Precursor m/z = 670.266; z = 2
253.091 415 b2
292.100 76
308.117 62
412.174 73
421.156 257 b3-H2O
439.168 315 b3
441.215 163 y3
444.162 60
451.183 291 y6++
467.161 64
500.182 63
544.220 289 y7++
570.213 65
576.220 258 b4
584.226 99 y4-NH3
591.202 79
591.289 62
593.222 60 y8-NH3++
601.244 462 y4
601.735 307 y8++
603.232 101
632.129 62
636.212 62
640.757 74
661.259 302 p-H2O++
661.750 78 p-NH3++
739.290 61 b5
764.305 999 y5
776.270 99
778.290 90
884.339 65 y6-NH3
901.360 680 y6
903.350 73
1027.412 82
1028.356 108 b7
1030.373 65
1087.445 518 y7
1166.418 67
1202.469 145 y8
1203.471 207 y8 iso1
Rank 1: HDWHYC[Carbamidomethyl]EHR (0.99)
Calculated mass: 1338.5312 Da; Explained intensity: 82%; Cleavages seen: 7 of 8

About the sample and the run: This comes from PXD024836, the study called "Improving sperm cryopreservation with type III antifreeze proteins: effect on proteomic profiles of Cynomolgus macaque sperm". Sample details: organism: Macaca fascicularis; material: sperm. The proteins had been digested by trypsin. Instrument | timsTOF Pro.